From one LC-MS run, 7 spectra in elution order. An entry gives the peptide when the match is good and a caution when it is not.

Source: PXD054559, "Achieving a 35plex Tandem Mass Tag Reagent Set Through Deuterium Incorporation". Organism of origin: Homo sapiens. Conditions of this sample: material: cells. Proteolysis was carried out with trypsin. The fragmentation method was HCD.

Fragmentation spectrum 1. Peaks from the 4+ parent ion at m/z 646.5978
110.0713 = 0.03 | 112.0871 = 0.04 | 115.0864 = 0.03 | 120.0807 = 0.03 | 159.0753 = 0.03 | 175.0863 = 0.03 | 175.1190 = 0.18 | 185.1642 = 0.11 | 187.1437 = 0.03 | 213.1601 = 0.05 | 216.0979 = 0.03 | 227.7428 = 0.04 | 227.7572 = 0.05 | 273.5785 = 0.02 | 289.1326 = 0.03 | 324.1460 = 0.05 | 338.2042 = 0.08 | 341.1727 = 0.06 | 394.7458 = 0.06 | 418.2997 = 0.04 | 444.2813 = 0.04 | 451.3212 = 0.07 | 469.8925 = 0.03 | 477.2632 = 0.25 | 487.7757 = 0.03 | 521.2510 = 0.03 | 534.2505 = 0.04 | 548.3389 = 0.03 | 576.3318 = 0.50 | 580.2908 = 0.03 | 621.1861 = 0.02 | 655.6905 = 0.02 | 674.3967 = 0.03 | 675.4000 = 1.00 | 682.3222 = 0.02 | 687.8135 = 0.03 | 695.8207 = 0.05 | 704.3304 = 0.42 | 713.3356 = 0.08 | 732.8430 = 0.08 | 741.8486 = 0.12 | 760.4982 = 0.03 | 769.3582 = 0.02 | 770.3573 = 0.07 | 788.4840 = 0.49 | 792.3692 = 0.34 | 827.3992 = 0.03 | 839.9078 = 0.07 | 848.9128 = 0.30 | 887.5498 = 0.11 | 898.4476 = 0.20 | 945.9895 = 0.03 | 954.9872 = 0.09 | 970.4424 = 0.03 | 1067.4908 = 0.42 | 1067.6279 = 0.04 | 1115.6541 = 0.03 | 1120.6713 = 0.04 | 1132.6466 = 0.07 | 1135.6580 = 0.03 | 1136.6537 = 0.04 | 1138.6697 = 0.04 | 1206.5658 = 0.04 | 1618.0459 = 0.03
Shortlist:
1. (tmtpro)-GDVVIVLTGW(ox)RPGSGFTNTMR - 0.99
Chemical formula: C108[13C]7H184N30[15N]2O33S
Bond coverage: 13 of 20
Precursor neutral mass: 2582.362 Da
Peak identities: 112.0871 = immonium R-NH3 | 120.0807 = immonium F | 159.0753 = int TG | 175.1190 = y1 | 185.1642 = int VI-CO | 213.1601 = int VI | 216.0979 = int TN | 289.1326 = y2-NH3 | 477.2632 = b2 | 521.2510 = y4 | 534.2505 = y10++ | 548.3389 = a3 | 576.3318 = b3 | 675.4000 = b4 | 704.3304 = y12-H2O++ | 713.3356 = y12++ | 732.8430 = y13-H2O++ | 741.8486 = y13++ | 769.3582 = y6 | 788.4840 = b5 | 792.3692 = y14++ | 839.9078 = y15-H2O++ | 848.9128 = y15++ | 887.5498 = b6 | 898.4476 = y16++ | 945.9895 = y17-H2O++ | 954.9872 = y17++ | 970.4424 = y9 | 1067.4908 = y10 | 1206.5658 = y11-NH3

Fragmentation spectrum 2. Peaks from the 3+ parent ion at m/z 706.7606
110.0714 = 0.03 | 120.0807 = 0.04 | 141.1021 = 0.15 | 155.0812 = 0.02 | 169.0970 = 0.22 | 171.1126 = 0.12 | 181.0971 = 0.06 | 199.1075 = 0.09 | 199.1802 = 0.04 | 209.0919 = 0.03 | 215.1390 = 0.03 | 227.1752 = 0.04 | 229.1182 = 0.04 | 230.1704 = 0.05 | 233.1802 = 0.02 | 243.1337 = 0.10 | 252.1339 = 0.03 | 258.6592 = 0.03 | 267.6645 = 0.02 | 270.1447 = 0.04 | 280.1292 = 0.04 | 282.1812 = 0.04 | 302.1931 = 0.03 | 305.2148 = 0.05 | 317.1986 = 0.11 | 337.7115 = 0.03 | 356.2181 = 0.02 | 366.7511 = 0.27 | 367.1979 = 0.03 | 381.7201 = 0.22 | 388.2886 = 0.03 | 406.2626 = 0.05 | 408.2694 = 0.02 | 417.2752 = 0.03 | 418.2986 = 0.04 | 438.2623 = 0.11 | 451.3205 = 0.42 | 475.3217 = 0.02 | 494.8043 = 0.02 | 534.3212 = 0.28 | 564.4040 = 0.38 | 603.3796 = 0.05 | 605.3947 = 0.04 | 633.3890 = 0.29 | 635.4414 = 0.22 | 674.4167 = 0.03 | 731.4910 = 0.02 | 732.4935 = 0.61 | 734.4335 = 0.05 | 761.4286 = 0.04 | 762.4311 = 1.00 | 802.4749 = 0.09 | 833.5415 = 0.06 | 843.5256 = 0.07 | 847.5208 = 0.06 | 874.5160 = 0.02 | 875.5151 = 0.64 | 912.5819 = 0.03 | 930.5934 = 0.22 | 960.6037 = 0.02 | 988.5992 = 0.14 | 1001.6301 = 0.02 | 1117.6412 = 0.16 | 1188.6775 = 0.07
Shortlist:
1. (tmtpro)-TQVELLEAPTPALK(tmtpro) - 0.99
Chemical formula: C84[13C]14H166N18[15N]4O28
Bond coverage: 13 of 13
Precursor neutral mass: 2117.260 Da
Peak identities: 141.1021 = int AP-CO | 169.0970 = int AP | 171.1126 = int PT-CO | 181.0971 = int PT-H2O | 199.1075 = int PT | 199.1802 = int LL-CO | 215.1390 = int EL-CO | 227.1752 = int LL | 229.1182 = int VE | 243.1337 = int EL | 252.1339 = int APT-H2O | 270.1447 = int APT | 282.1812 = int PAL | 305.2148 = cleaved tag | 356.2181 = int ELL | 366.7511 = y4++ | 367.1979 = int APTP | 406.2626 = b1 | 408.2694 = y5-H2O++ | 417.2752 = y5++ | 451.3205 = y1 | 534.3212 = b2 | 564.4040 = y2 | 605.3947 = a3 | 633.3890 = b3 | 635.4414 = y3 | 732.4935 = y4 | 734.4335 = y11-H2O++ | 762.4311 = b4 | 833.5415 = y5 | 847.5208 = a5 | 875.5151 = b5 | 912.5819 = y6-H2O | 930.5934 = y6 | 960.6037 = a6 | 988.5992 = b6 | 1001.6301 = y7 | 1117.6412 = b7 | 1188.6775 = b8

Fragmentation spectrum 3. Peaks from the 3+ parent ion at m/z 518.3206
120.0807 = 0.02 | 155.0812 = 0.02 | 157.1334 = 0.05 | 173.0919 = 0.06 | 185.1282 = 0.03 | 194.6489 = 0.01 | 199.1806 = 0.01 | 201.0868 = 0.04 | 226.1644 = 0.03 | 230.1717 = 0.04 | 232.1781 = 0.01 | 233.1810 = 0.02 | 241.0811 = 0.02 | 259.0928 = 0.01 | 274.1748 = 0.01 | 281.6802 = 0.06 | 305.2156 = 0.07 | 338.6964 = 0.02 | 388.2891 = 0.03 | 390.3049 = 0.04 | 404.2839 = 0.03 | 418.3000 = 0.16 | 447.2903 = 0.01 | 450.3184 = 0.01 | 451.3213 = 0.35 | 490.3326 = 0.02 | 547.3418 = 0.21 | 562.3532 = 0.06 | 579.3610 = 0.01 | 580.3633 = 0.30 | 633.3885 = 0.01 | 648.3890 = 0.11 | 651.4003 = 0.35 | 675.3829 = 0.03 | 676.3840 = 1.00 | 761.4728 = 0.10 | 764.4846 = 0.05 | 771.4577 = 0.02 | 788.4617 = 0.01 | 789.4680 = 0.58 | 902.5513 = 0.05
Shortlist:
1. (tmtpro)-IEELLAEK(tmtpro) - 0.99
Chemical formula: C58[13C]14H123N11[15N]4O21
Bond coverage: 7 of 7
Precursor neutral mass: 1551.940 Da
Peak identities: 157.1334 = int LA-CO | 173.0919 = int AE-CO | 185.1282 = int LA | 201.0868 = int AE | 226.1644 = y1++ | 241.0811 = int EE-H2O | 259.0928 = int EE | 281.6802 = y2-H2O++ | 305.2156 = cleaved tag | 390.3049 = a1 | 418.3000 = b1 | 451.3213 = y1 | 547.3418 = b2 | 562.3532 = y2-H2O | 580.3633 = y2 | 633.3885 = y3-H2O | 648.3890 = a3 | 651.4003 = y3 | 676.3840 = b3 | 761.4728 = a4 | 764.4846 = y4 | 771.4577 = b4-H2O | 789.4680 = b4 | 902.5513 = b5

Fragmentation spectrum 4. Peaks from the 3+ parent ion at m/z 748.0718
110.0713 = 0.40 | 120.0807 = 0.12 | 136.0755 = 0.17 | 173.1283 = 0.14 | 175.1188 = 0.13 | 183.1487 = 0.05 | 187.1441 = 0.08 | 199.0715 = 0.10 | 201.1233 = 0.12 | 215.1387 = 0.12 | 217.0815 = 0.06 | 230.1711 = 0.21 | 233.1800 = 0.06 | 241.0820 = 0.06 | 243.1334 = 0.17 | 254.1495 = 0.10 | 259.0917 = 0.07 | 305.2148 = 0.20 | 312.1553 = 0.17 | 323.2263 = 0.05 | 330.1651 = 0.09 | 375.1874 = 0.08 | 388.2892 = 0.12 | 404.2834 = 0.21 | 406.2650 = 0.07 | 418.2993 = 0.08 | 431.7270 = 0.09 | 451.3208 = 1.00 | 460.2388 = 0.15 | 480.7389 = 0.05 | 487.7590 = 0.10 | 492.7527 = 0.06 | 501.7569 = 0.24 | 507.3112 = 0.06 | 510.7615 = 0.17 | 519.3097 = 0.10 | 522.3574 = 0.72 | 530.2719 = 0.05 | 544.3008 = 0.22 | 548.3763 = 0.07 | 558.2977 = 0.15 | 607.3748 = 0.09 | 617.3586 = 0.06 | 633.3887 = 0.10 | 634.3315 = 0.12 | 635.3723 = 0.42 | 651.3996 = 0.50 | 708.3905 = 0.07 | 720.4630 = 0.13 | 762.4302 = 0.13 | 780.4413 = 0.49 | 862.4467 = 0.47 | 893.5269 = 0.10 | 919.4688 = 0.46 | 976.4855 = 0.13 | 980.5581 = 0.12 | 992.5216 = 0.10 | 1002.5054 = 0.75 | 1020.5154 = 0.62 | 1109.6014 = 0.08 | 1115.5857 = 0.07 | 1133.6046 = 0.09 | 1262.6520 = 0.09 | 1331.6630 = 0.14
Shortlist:
1. (tmtpro)-VDDDLGTIESLEEAK(tmtpro) - 0.99
Chemical formula: C84[13C]14H162N18[15N]4O36
Bond coverage: 13 of 14
Precursor neutral mass: 2241.194 Da
Peak identities: 173.1283 = int SL-CO | 187.1441 = int TI-CO | 199.0715 = int ES-H2O | 201.1233 = int SL | 215.1387 = int TI | 217.0815 = int ES | 241.0820 = int EE-H2O | 243.1334 = int IE | 259.0917 = int EE | 305.2148 = cleaved tag | 312.1553 = int IES-H2O | 330.1651 = int IES | 404.2834 = b1 | 451.3208 = y1 | 519.3097 = b2 | 522.3574 = y2 | 633.3887 = y3-H2O | 634.3315 = b3 | 651.3996 = y3 | 762.4302 = y4-H2O | 780.4413 = y4 | 862.4467 = b5 | 893.5269 = y5 | 919.4688 = b6 | 980.5581 = y6 | 992.5216 = a7 | 1002.5054 = b7-H2O | 1020.5154 = b7 | 1109.6014 = y7 | 1115.5857 = b8-H2O | 1133.6046 = b8 | 1262.6520 = b9 | 1331.6630 = b10-H2O

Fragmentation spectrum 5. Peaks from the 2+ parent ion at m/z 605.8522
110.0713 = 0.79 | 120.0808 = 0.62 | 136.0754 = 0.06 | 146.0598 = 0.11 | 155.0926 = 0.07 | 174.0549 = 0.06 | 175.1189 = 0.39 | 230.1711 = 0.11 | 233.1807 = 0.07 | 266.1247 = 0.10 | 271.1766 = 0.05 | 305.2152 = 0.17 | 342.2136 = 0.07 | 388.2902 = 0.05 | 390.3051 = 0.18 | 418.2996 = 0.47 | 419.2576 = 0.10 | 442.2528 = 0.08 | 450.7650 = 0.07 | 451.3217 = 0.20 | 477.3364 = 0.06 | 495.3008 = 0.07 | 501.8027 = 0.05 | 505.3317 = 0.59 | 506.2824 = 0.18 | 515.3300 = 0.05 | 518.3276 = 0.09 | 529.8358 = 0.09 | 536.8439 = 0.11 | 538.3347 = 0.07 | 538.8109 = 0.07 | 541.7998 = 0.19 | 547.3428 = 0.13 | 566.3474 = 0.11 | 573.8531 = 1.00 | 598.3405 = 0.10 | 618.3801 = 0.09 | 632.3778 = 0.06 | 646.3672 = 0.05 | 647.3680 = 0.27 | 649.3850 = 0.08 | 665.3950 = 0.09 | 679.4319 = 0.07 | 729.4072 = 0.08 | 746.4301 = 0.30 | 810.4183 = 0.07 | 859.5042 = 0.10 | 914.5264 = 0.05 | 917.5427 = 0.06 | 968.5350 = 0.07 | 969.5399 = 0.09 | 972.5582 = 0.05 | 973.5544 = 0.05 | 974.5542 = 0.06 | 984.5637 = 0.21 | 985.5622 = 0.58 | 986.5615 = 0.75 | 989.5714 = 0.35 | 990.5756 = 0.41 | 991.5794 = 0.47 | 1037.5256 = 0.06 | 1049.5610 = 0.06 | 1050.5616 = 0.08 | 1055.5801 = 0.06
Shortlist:
1. (tmtpro)-LM(ox)MNLLR - 0.75
2. (tmtpro)-LMM(ox)NLLR - 0.15
These differ only in where the modification sits.
Precursor neutral mass: 1209.690 Da
Peak identities (best match): 175.1189 = y1 | 271.1766 = y2-NH3 | 305.2152 = cleaved tag | 390.3051 = a1 | 418.2996 = b1 | 515.3300 = y4 | 573.8531 = precursor-CH4SO++ | 632.3778 = b3-CH4SO | 646.3672 = y5 | 729.4072 = y6-CH4SO | 810.4183 = b4 | 859.5042 = b5-CH4SO

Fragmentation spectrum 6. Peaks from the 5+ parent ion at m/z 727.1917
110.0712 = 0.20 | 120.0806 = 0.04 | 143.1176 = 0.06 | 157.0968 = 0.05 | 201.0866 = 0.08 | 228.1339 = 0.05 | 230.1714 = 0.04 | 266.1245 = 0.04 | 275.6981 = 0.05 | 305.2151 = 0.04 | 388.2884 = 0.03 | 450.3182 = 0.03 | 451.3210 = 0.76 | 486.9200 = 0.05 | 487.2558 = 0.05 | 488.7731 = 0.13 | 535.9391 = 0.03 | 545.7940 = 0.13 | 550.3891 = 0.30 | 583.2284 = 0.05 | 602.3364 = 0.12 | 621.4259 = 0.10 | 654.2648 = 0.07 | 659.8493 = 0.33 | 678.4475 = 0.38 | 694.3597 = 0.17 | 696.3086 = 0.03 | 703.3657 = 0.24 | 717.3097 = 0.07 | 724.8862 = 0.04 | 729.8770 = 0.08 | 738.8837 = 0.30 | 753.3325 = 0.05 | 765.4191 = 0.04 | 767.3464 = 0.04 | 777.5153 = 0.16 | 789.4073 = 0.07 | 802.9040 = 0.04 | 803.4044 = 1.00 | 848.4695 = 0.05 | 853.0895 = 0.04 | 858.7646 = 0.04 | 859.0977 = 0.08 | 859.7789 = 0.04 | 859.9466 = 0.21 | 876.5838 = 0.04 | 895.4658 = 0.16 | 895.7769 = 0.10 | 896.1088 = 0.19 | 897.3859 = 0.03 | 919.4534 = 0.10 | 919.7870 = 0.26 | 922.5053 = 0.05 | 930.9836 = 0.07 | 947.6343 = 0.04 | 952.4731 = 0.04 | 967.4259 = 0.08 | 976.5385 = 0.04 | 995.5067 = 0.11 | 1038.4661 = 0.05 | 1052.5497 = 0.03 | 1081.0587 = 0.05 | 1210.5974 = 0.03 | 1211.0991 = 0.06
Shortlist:
1. (tmtpro)-RLEASDGGLDSAELAAELGMEHQAVVGAVK(tmtpro) - 0.99
Chemical formula: C143[13C]14H261N39[15N]4O52S
Bond coverage: 21 of 29
Precursor neutral mass: 3630.922 Da
Peak identities: 110.0712 = immonium H | 157.0968 = int VG | 201.0866 = int EA | 228.1339 = int GGL | 266.1245 = int HQ | 275.6981 = y2++ | 305.2151 = cleaved tag | 451.3210 = y1 | 488.7731 = b6++ | 545.7940 = b8++ | 550.3891 = y2 | 602.3364 = b9++ | 621.4259 = y3 | 659.8493 = b10++ | 678.4475 = y4 | 694.3597 = b11-H2O++ | 703.3657 = b11++ | 729.8770 = b12-H2O++ | 738.8837 = b12++ | 765.4191 = y12++ | 777.5153 = y5 | 803.4044 = b13++ | 853.0895 = b22+++ | 859.9466 = b14++ | 876.5838 = y6 | 895.4658 = b15++ | 895.7769 = b23+++ | 896.1088 = b23+++ isotope | 919.4534 = b24+++ | 919.7870 = b24+++ isotope | 930.9836 = b16++ | 952.4731 = b25+++ | 976.5385 = b6 | 995.5067 = b17++ | 1210.5974 = b21++ | 1211.0991 = b21++ isotope

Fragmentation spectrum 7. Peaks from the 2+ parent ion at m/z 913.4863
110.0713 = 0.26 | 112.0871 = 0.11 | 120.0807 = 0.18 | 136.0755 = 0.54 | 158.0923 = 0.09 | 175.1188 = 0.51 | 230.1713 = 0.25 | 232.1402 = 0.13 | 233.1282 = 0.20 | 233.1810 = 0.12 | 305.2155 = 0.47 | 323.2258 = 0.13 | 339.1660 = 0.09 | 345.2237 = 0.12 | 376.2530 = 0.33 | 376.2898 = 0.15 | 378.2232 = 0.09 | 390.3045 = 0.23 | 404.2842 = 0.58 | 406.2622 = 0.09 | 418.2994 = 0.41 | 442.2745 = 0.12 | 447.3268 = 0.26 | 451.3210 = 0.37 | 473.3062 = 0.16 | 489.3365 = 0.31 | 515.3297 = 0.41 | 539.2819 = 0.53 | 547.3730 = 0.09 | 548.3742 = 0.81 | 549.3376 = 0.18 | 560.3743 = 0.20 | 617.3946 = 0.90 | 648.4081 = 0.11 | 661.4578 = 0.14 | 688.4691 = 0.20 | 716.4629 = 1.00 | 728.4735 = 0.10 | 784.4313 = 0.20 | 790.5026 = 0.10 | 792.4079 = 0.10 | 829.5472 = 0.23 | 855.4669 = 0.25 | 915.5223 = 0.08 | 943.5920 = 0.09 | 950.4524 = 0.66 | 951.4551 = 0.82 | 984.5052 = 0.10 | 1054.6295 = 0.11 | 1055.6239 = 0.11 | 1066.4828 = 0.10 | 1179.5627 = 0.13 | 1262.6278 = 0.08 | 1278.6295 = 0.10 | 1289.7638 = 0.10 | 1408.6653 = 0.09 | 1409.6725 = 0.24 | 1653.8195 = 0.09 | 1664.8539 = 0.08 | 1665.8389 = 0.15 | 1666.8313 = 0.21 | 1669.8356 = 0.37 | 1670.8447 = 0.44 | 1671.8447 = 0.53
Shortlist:
1. (tmtpro)-IMVLDGGMGTMIQR - 0.90
Chemical formula: C71[13C]7H137N19[15N]2O22S3
Bond coverage: 5 of 13
Precursor neutral mass: 1824.958 Da
Peak identities: 112.0871 = immonium R-NH3 | 158.0923 = y1-NH3 | 175.1188 = y1 | 305.2155 = cleaved tag | 390.3045 = a1 | 418.2994 = b1 | 549.3376 = b2 | 648.4081 = b3 | 915.5223 = b6-H2O | 950.4524 = y9 | 1408.6653 = y13